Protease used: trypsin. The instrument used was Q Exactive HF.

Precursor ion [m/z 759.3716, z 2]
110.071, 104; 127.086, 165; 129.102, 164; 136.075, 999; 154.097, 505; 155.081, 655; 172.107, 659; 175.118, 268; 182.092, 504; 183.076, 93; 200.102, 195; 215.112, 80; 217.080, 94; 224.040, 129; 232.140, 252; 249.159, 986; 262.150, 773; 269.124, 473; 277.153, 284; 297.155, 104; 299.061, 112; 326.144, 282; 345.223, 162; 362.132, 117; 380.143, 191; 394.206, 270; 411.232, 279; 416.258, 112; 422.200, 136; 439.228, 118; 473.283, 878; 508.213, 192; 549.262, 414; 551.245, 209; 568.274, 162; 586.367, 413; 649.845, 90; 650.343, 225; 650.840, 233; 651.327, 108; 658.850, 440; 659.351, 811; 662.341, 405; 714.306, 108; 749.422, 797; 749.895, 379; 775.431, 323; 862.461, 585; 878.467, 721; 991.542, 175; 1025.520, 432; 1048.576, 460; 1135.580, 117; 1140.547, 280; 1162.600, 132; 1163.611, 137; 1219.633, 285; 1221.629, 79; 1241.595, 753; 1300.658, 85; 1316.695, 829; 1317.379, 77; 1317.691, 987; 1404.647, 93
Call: IYTDYSLLTADSR
Est. probability: 0.90
Modified residues: none | Elemental formula: C67H104N16O24 | Calculated monoisotopic mass: 1516.7409 Da | Precursor error: -8.1 ppm | Matched intensity: 32% | Bonds covered: 10 of 12 | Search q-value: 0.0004 | Measured neutral mass: 1516.729 Da
Ions assigned: 136.075: imm. Y, 175.118: y1, 249.159: a2, 262.150: y2, 277.153: b2, 362.132: internal YTD-H2O, 380.143: internal YTD, 549.262: y5, 662.341: y6, 775.431: y7, 862.461: y8, 1025.520: y9, 1140.547: y10, 1241.595: y11, 1404.647: y12